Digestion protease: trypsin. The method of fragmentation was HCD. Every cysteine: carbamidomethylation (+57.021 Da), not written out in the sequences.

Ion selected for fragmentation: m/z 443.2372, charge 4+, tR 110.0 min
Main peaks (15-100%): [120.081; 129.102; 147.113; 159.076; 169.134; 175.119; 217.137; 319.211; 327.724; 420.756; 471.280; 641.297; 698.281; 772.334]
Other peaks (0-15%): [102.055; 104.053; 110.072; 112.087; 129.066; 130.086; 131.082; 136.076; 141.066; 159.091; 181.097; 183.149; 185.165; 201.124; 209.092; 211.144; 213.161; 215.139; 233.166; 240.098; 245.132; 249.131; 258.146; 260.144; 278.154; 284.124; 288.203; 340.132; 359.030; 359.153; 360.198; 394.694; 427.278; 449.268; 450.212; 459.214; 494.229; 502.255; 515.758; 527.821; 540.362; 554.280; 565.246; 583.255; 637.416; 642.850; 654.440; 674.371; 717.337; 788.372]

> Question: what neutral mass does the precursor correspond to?
The expression (m/z − 1.00728) × 4 evaluates to 1768.920 Da.

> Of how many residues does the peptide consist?
It has 15 residues.

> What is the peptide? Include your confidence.
EPMKDDITGEPLIRR - 99%

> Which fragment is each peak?
471.280 [y8++]; 327.724 [y5++]; 420.756 [y7++]; 698.281 [b6-H2O+]; 175.119 [y1+]; 159.076 [TG internal]; 319.211 [y5-NH3++]; 104.053 [imm(M)]; 583.255 [b5-H2O+]; 637.416 [y5-NH3+]; 340.132 [b3-H2O+]; 260.144 [MK internal]; 102.055 [a1+]; 284.124 [GEP internal]; 209.092 [b2-H2O+]; 183.149 [PL-CO internal]; 215.139 [IT internal]; 527.821 [y9++]; 494.229 [b9++]; 654.440 [y5+]; 359.153 [KDD internal]; 211.144 [PL internal]; 540.362 [y4-NH3+]; 642.850 [y11++]; 131.082 [TG-CO internal]; 112.087 [imm(R-NH3)]; 427.278 [y3-NH3+]; 141.066 [TG-H2O internal]

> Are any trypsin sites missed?
2 missed, following K4 and R14.

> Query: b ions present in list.
b9.

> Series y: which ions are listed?
y1, y5, y7, y8, y9 and y11.

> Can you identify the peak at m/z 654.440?
m/z 654.440 is due to y5+, that is, the last 5 residues (PLIRR), charge 1+.